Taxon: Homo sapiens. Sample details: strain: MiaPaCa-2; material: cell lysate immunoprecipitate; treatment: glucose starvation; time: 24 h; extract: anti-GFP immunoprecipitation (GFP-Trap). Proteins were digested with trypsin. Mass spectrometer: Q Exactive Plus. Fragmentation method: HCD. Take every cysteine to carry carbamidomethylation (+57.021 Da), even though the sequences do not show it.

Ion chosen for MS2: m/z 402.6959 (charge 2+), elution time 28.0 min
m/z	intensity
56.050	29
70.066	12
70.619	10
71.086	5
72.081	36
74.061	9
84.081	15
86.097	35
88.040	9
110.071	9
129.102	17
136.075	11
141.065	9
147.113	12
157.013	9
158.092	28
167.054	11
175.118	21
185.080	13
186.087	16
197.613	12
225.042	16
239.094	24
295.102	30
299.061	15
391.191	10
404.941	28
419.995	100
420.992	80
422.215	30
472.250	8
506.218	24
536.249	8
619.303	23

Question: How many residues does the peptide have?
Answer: The peptide has 7 residues.

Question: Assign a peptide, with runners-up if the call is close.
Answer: NAIDTDR, probability 0.95

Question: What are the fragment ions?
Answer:
86.097 imm L/I
158.092 a2
506.218 y4
619.303 y5
175.118 y1
186.087 b2
391.191 y3
88.040 imm D
74.061 imm T